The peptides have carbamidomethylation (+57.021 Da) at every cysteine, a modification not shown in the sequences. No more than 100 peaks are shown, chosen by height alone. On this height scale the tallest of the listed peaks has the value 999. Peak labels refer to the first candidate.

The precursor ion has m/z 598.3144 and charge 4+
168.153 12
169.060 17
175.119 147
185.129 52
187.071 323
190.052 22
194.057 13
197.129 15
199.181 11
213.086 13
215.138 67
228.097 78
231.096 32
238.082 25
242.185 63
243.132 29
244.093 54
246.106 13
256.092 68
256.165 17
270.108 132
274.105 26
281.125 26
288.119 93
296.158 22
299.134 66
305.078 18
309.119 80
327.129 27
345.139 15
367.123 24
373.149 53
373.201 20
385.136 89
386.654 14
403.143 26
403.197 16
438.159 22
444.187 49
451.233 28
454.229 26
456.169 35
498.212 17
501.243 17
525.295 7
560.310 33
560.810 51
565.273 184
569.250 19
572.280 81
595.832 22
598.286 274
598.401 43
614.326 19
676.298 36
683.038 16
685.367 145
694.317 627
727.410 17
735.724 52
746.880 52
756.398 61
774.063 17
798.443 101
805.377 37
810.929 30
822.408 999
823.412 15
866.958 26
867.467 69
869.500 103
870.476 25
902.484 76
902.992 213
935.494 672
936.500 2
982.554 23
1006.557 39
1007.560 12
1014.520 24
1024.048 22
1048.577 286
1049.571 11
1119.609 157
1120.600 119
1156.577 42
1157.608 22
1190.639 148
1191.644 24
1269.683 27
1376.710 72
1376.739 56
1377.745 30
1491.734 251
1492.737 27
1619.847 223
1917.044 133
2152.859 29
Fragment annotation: 175.119 [y1 +R] | 451.233 [y3 +FE] | 565.273 [y4 +N] | 694.317 [y5 +E] | 822.408 [y6 +K] | 935.494 [y7 +I] | 1048.577 [y8 +L] | 1119.609 [y9 +A] | 560.310 [y9^2] | 1190.639 [y10 +A] | 595.832 [y10^2] | 1376.739 [y11 +W] | 1491.734 [y12 +D] | 1619.847 [y13 +K] | 866.958 [y14^2 +L] | 902.484 [y15^2 +A] | 1917.044 [y16 +I] | 187.071 [b2 +AD] | 244.093 [b3 +G] | 345.139 [b4 +T] | 1014.520 [b10] | 676.298 [y5-H2O] | 805.377 [y6-NH3] | 403.197 [y6-NH3^2] | 169.060 [b2-H2O] | 327.129 [b4-H2O] | 456.169 [b5-H2O] | 569.250 [b6-H2O] | 185.129 [internal IA] | 213.086 [internal TE-H2O] | 215.138 [internal EI-CO] | 231.096 [internal TE] | 242.185 [internal LK] | 243.132 [internal EI] | 256.092 [internal DGT-H2O] | 256.165 [internal AAL] | 270.108 [internal GTE-H2O] | 274.105 [internal DGT] | 288.119 [internal GTE] | 373.149 [internal DWA] | 403.143 [internal DGTE] | 444.187 [internal DWAA] | 501.243 [internal KDWA] | 823.412 [y6 M+1] | 936.500 [y7 M+1] | 1049.571 [y8 M+1] | 1191.644 [y10 M+1] | 1377.745 [y11 M+1] | 1492.737 [y12 M+1]
Proposed sequence: ADGTEIALKDWAALIKENFER
Estimated probability: 99%
Chemical formula: C107H168N28O34
Calculated mass: 2389.2278 Da
Error: +0.3 ppm
Intensity explained: 70%
Backbone bonds with an ion: 18 of 20
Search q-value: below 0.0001
From protein: Glycogen debranching enzyme (SMACR_01428, A0A8S8ZXT7)
Protein positions: 1330-1350
Protein's organism: Sordaria macrospora
Residues the ladder does not order: A1-D2, F19-E20

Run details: The sample under study is from Sordaria macrospora. The sample: strain: R19027 (wild type); genotype: wild type; genome: PRJNA391581; material: mycelium; time: 7 days; medium: BMM liquid medium; method: trypsin digestion, pH 8. The proteins were cleaved with trypsin.